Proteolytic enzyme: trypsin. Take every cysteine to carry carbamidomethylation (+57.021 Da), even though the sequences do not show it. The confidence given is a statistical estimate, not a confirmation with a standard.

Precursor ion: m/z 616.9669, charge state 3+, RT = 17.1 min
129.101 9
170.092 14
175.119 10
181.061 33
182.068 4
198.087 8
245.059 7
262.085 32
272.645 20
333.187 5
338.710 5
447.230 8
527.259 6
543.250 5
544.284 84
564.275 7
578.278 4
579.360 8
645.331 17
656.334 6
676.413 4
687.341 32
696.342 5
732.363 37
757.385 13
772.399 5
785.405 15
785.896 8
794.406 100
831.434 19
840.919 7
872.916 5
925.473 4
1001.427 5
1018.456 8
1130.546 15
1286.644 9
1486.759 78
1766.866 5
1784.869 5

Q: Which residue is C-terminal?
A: Arginine, i.e. R.

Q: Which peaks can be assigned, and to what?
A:
175.119 → y1
333.187 → y3
447.230 → y4
544.284 → y5
272.645 → y5++
645.331 → y6
732.363 → y7
831.434 → y8
1130.546 → y11
1286.644 → y12
687.341 → y13++
1486.759 → y14
794.406 → y15++
262.085 → b2
1018.456 → b9
527.259 → y5-NH3
785.405 → y15-H2O++
785.896 → y15-NH3++
198.087 → b2-CH4SO
245.059 → b2-NH3
1001.427 → b9-NH3

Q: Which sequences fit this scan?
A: NM(ox)TLSRPSDVSTPNSAR
Probability correct: 0.99